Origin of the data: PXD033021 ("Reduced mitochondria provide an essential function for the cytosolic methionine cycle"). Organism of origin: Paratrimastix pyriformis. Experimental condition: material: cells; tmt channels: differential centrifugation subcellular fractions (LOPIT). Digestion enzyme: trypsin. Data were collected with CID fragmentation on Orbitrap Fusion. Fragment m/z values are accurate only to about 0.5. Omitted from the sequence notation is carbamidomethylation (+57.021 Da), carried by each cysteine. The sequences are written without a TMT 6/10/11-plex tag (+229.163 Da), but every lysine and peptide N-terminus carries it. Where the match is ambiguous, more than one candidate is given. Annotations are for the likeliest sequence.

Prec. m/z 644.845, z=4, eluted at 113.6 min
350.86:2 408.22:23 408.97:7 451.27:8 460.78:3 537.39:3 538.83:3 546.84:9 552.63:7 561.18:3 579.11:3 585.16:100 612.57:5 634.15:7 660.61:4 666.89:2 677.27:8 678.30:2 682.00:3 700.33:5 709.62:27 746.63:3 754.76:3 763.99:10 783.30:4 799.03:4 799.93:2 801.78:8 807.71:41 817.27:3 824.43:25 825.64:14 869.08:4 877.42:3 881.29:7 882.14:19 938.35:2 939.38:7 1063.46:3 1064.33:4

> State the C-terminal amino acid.
Arginine, i.e. R.

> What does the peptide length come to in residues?
Number of residues: 17.

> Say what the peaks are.
| m/z | ion |
|---|---|
| 408.22 | b3^2 |
| 451.27 | y3 |
| 538.83 | b6^2 |
| 546.84 | b10^3 |
| 585.16 | b11^3 |
| 700.33 | b2 |
| 709.62 | b14^3 |
| 763.99 | b15^3 |
| 824.43 | y6 |
| 881.29 | y14^2 |
| 939.38 | y7 |
| 1063.46 | b14^2 |

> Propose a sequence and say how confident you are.
KLDGFGFREEDFPEYLR
Assignment confidence: very strong, 99%
Could also be: n/a

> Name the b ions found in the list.
b2, b3, b6, b10, b11, b14 and b15.

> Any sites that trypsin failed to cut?
Total missed: 2 (after K1 and R8).